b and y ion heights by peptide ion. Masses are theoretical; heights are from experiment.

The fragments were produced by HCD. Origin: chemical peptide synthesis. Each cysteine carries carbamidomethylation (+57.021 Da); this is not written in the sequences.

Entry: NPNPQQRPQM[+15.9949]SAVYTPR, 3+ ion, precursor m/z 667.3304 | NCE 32
175.119 [7] y1
212.103 [30] b2
272.172 [3] y2
326.146 [7] b3
373.219 [3] y3
536.283 [8] y4
583.287 [3] y10(2+)
635.351 [12] y5
661.338 [17] y11(2+)
706.388 [3] y6
725.367 [14] y12(2+)
789.396 [11] y13(2+)
793.420 [8] y7
837.923 [100] y14(2+)
894.944 [15] y15(2+)
943.471 [3] y16(2+)
1165.567 [2] y10

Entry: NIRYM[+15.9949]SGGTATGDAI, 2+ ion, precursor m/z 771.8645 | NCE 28
132.102 [11] y1
203.139 [44] y2
228.134 [13] b2
318.166 [7] y3
375.187 [9] y4
384.235 [28] b3
476.235 [34] y5
498.732 [23] b9(2+)
534.251 [21] b10(2+)
547.299 [11] b4
584.774 [39] b11(2+)
613.285 [9] b12(2+)
670.799 [56] b13(2+)
694.334 [26] b5
706.317 [30] b14(2+)
762.363 [6] y9
781.366 [17] b6
838.388 [17] b7
849.395 [5] y10
895.409 [19] b8
996.457 [47] b9
1067.494 [100] b10
1168.542 [40] b11
1225.563 [16] b12
1315.595 [11] y13
1340.590 [30] b13
1411.627 [9] b14

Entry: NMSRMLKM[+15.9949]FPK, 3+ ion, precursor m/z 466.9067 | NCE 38
147.113 [39] y1
244.166 [100] y2
333.686 [2] y5(2+)
391.234 [19] y3
489.224 [3] b4
538.269 [15] y4
577.315 [28] y9(2+)
642.835 [10] y10(2+)
666.364 [7] y5
733.348 [5] b6
779.448 [3] y6
861.443 [5] b7

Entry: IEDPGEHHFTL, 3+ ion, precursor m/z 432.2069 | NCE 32
132.102 [28] y1
233.150 [32] y2
243.134 [26] b2
358.161 [18] b3
380.218 [3] y3
420.704 [2] y7(2+)
458.201 [5] b8(2+)
469.230 [100] y8(2+)
512.235 [2] b5
517.277 [11] y4
526.743 [5] y9(2+)
531.736 [2] b9(2+)
582.259 [8] b10(2+)
591.265 [3] y10(2+)
641.278 [1] b6
654.336 [8] y5
783.378 [2] y6
840.400 [14] y7
915.396 [2] b8
937.453 [17] y8

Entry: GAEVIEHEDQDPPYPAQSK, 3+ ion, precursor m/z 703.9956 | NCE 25
129.066 [6] b2
147.113 [3] y1
258.108 [11] b3
357.177 [7] b4
433.241 [3] y4
444.235 [100] y8(2+)
470.261 [4] b5
530.293 [18] y5
612.262 [9] b11(2+)
660.789 [8] b12(2+)
693.357 [6] y6
709.315 [4] b13(2+)
736.362 [5] b7
790.409 [30] y7
877.405 [10] y15(2+)
887.462 [30] y8
926.939 [5] y16(2+)
982.437 [4] b18(2+)
1002.489 [5] y9
1108.491 [7] b10
1223.517 [36] b11

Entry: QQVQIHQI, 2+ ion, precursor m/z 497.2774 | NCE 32
132.102 [6] y1
257.124 [21] b2
260.160 [35] y2
319.685 [3] y5(2+)
356.193 [17] b3
367.701 [10] b6(2+)
369.219 [5] y6(2+)
397.219 [100] y3
431.730 [37] b7(2+)
510.303 [45] y4
638.362 [47] y5
734.394 [4] b6
737.430 [59] y6
865.489 [4] y7

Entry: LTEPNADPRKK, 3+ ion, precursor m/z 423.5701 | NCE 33
147.113 [14] y1
215.139 [9] b2
264.684 [26] y4(2+)
275.208 [3] y2
414.738 [5] y7(2+)
431.309 [2] y3
463.264 [55] y8(2+)
528.362 [100] y4
578.309 [3] y10(2+)
643.389 [3] y5
714.426 [7] y6
828.469 [15] y7
925.521 [13] y8

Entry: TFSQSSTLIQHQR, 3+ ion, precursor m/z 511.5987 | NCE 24
175.119 [1] y1
220.622 [1] y3(2+)
249.123 [21] b2
284.651 [1] y4(2+)
303.178 [3] y2
336.155 [2] b3
341.193 [1] y5(2+)
397.735 [1] y6(2+)
440.236 [4] y3
448.259 [1] y7(2+)
464.214 [1] b4
491.775 [4] y8(2+)
535.291 [15] y9(2+)
568.295 [6] y4
599.320 [7] y10(2+)
638.278 [1] b6
642.836 [100] y11(2+)
681.379 [4] y5
716.371 [4] y12(2+)
739.326 [1] b7
794.463 [1] y6
852.410 [1] b8
895.511 [1] y7
965.494 [1] b9
982.543 [1] y8
1069.575 [2] y9

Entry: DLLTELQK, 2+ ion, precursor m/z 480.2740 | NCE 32
147.113 [12] y1
229.118 [77] b2
259.153 [2] y4(2+)
275.171 [24] y2
309.676 [1] y5(2+)
342.202 [5] b3
366.219 [3] y6(2+)
388.255 [29] y3
443.250 [1] b4
517.298 [23] y4
572.293 [1] b5
618.346 [96] y5
685.377 [1] b6
731.430 [100] y6
844.514 [1] y7

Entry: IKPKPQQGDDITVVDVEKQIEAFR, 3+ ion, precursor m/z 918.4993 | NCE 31
175.119 [12] y1
242.186 [15] b2
322.187 [4] y2
382.208 [2] y6(2+)
393.224 [17] y3
446.256 [10] y7(2+)
467.334 [7] b4
510.777 [6] y8(2+)
522.267 [14] y4
554.293 [7] b10(2+)
560.311 [13] y9(2+)
610.835 [5] b11(2+)
617.825 [12] y10(2+)
635.351 [18] y5
661.359 [16] b12(2+)
667.359 [18] y11(2+)
710.893 [14] b13(2+)
716.893 [7] y12(2+)
760.428 [6] b14(2+)
763.410 [95] y6
767.417 [8] y13(2+)
817.941 [14] b15(2+)
820.504 [2] b7
823.959 [7] y14(2+)
867.475 [5] b16(2+)
881.473 [15] y15(2+)
891.505 [31] y7
931.997 [2] b17(2+)
938.986 [2] y16(2+)
967.497 [10] y17(2+)
992.552 [2] b9
996.044 [2] b18(2+)
1020.547 [34] y8
1031.526 [14] y18(2+)
1060.073 [3] b19(2+)
1095.556 [4] y19(2+)
1107.579 [9] b10
1119.616 [19] y9
1144.082 [100] y20(2+)
1208.129 [8] y21(2+)
1220.663 [4] b11
1234.643 [40] y10
1256.656 [29] y22(2+)
1321.711 [5] b12
1333.711 [34] y11
1420.779 [6] b13
1432.779 [11] y12
1519.848 [2] b14
1533.827 [10] y13
1634.875 [5] b15
1646.911 [4] y14

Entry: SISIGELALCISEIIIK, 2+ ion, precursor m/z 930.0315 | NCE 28
147.113 [38] y1
201.123 [75] b2
260.197 [44] y2
288.155 [86] b3
373.281 [52] y3
401.239 [9] b4
486.365 [30] y4
587.304 [21] b6
615.408 [17] y5
700.388 [14] b7
701.405 [11] y12(2+)
702.440 [54] y6
771.425 [17] b8
815.524 [34] y7
975.554 [100] y8
1088.638 [83] y9
1159.676 [86] y10
1272.760 [39] y11
1401.802 [10] y12
1458.824 [31] y13

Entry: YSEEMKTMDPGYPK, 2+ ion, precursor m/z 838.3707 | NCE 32
147.113 [11] y1
244.166 [77] y2
251.103 [6] b2
380.145 [3] b3
407.229 [5] y3
464.250 [2] y4
509.188 [13] b4
561.303 [100] y5
640.228 [3] b5
648.802 [2] y11(2+)
676.330 [2] y6
713.323 [2] y12(2+)
756.839 [2] y13(2+)
807.371 [8] y7
869.371 [7] b7
908.418 [14] y8
1000.411 [5] b8
1036.513 [11] y9
1115.438 [32] b9
1167.554 [8] y10
1269.513 [5] b11
1432.576 [6] b12

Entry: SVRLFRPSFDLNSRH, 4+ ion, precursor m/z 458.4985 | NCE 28
156.077 [9] y1
156.593 [1] y2(2+)
187.108 [1] b2
200.109 [3] y3(2+)
257.130 [5] y4(2+)
312.178 [2] y2
313.672 [11] y5(2+)
315.187 [1] b8(3+)
343.209 [1] b3
358.177 [2] y9(3+)
371.186 [1] y6(2+)
380.235 [5] b6(2+)
399.210 [18] y3
402.552 [3] b10(3+)
440.247 [1] b11(3+)
444.720 [1] y7(2+)
456.293 [1] b4
472.277 [8] b8(2+)
488.236 [1] y8(2+)
513.253 [24] y4
536.762 [2] y9(2+)
545.811 [11] b9(2+)
548.962 [1] y13(3+)
559.306 [13] b14(3+)
603.325 [100] b10(2+)
626.337 [2] y5
659.867 [12] b11(2+)
716.888 [3] b12(2+)
741.364 [1] y6
760.404 [1] b13(2+)
888.432 [1] y7

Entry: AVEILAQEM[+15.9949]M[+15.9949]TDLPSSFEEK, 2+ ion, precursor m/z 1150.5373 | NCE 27
147.113 [2] y1
171.113 [6] b2
276.155 [6] y2
300.155 [22] b3
405.198 [8] y3
413.239 [30] b4
526.324 [16] b5
552.266 [7] y4
597.361 [13] b6
639.298 [9] y5
723.810 [1] y12(2+)
725.419 [6] b7
726.330 [4] y6
788.331 [1] y13(2+)
823.383 [100] y7
852.361 [3] y14(2+)
854.462 [9] b8
887.879 [6] y15(2+)
936.467 [16] y8
944.421 [6] y16(2+)
1000.963 [5] y17(2+)
1001.497 [7] b9
1051.494 [9] y9
1148.533 [3] b10
1152.542 [10] y10
1249.580 [3] b11
1299.577 [6] y11
1364.607 [9] b12
1446.613 [11] y12
1477.691 [12] b13
1575.655 [14] y13
1703.714 [8] y14
1774.751 [14] y15
1887.835 [3] y16